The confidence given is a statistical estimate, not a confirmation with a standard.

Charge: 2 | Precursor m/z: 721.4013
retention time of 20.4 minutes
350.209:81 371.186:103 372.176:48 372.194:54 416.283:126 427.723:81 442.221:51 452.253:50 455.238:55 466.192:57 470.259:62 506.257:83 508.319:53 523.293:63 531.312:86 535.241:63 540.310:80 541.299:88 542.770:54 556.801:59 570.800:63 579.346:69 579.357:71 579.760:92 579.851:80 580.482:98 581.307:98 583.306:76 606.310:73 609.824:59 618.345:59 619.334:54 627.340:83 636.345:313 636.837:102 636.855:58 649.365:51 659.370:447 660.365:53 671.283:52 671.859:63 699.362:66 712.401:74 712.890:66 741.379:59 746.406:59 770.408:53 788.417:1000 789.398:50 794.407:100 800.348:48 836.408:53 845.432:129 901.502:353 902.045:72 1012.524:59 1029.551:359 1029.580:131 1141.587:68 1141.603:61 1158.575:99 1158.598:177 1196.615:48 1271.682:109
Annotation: 416.28 is y_4, 523.29 is b_5-18, 531.31 is y_5, 541.30 is b_5, 570.80 is y_10-18^2+, 627.34 is y_11-18^2+, 636.35 is y_11^2+, 659.37 is y_6, 671.86 is y_12^2+, 712.40 is precursor-18^2+, 712.89 is precursor-17^2+, 770.41 is y_7-18, 788.42 is y_7, 901.50 is y_8, 1012.52 is y_9-17, 1029.55 is y_9, 1141.59 is y_10-17, 1158.60 is y_10, 1271.68 is y_11
Hits:
1. VALEQLEQDGVIK (prob. 0.99)
Share of listed intensity explained: 54%; Bond coverage: 9 of 12

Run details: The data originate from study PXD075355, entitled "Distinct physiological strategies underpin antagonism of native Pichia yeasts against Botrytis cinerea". Species in the dataset: Pichia kudriavzevii and Pichia kluyveri. The study examines the physiological strategies by which native Pichia yeasts antagonise the grey mould fungus Botrytis cinerea. Proteomes of Pichia kluyveri and Pichia kudriavzevii grown in mono-culture were profiled by label-free proteomics; only one run per species is deposited here. Experimental condition: material: cells from culture; treatment: mono-culture. Protein cleavage by trypsin. Mass spectrometer used: timsTOF Pro.